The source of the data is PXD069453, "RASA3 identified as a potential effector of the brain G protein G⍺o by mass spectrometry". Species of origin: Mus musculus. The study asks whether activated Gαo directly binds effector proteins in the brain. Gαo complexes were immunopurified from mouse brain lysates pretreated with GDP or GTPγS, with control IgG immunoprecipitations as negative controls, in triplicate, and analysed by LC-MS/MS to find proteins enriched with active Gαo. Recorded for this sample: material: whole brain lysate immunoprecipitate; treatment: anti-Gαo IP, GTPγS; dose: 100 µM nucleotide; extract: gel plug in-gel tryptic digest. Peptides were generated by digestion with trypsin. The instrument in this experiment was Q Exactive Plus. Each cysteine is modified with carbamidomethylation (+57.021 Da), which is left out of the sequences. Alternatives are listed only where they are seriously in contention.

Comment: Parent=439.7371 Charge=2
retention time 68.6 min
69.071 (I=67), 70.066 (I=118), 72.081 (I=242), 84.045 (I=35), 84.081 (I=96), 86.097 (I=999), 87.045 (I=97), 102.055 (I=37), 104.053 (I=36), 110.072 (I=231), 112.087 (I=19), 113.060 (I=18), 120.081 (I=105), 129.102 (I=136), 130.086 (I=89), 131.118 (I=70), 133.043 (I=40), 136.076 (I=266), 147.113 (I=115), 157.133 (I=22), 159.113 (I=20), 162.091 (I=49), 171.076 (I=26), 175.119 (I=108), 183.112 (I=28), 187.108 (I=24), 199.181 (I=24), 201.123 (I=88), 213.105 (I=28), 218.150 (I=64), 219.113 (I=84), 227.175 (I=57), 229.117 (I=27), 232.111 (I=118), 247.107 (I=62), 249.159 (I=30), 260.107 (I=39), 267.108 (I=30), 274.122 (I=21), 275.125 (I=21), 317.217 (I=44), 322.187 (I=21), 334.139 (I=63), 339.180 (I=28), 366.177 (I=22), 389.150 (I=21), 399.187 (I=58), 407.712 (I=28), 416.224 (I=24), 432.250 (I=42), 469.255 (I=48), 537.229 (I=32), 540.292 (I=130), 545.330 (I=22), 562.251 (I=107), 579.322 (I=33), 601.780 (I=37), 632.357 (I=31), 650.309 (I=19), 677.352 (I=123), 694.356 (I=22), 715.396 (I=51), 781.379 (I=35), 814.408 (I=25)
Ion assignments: y1 = 147.113, y2 = 218.150, y3 = 317.217, y4 = 432.250, y5 = 545.330, y6 = 632.357, b2 = 247.107, b3 = 334.139, b5 = 562.251, y1-18 = 129.102, y1-17 = 130.086, y2-17 = 201.123, a1 = 162.091, a2 = 219.113, internal-LD = 229.117, imm. V = 72.081, imm. K-17 = 84.081, imm. L/I = 86.097, imm. Y = 136.076
Candidate: [+26.0157]-YGSLDVAK
Estimated confidence: 70%
Lower-ranked matches: none of these (30%)